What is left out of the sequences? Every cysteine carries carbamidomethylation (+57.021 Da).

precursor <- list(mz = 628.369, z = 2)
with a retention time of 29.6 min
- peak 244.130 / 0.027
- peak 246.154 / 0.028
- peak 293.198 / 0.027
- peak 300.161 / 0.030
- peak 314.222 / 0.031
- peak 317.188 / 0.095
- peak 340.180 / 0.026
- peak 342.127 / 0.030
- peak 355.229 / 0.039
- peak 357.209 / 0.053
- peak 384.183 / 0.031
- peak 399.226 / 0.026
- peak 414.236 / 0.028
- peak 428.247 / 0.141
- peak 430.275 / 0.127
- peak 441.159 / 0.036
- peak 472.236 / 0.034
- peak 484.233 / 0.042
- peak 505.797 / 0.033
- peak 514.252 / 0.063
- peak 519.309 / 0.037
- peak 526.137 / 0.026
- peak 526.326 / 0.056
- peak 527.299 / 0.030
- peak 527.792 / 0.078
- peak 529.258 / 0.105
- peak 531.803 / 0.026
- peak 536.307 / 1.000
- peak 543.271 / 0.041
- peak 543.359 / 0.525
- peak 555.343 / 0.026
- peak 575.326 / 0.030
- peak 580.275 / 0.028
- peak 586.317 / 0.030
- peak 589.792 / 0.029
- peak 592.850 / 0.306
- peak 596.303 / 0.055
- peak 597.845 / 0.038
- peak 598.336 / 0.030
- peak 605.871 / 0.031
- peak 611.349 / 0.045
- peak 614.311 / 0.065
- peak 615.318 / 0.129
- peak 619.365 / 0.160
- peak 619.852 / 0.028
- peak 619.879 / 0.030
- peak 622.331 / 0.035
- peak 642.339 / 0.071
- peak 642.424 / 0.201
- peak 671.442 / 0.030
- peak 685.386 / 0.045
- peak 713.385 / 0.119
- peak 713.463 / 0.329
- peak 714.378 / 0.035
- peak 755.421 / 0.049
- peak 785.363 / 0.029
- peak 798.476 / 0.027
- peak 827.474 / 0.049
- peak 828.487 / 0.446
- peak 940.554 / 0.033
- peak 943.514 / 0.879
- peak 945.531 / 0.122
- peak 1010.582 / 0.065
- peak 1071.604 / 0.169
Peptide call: ALKDDAVLIAAR - very strong, 99%
Modifications: none | Calculated mass: 1254.7296 Da | Matched intensity: 78% | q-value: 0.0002 | Protein match: Major tail protein (19, Q9B0A2) | Location: 2-13 | Protein's organism: Mycobacterium phage | Order taken from the database: A11-R12
What each peak is: 536.307: y10^2+ | 943.514: y9 | 543.359: y5 | 828.487: y8 | 713.463: y7 | 592.850: y11^2+ | 642.424: y6 | 1071.604: y10 | 619.365: precursor-H2O^2+ | 428.247: b4 | 430.275: y4 | 713.385: b7 | 317.188: y3 | 527.792: y10-NH3^2+ | 614.311: b6 | 1010.582: b10 | 526.326: y5-NH3 | 596.303: b6-H2O | 357.209: internal LKD | 685.386: a7 | 543.271: b5 | 472.236: internal LKDD | 505.797: b10^2+ | 300.161: y3-NH3 | 586.317: a6 | 527.299: y10-H2O^2+ | 246.154: y2 | 619.852: precursor-NH3^2+ | 244.130: internal KD

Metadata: The biological source of the sample is Mycobacterium phage Bxb1. Sample details: material: purified phage particles; extract: SDS lysate, S-trap tryptic digest. Proteolysis was carried out with trypsin. For these measurements the instrument was timsTOF Pro 2.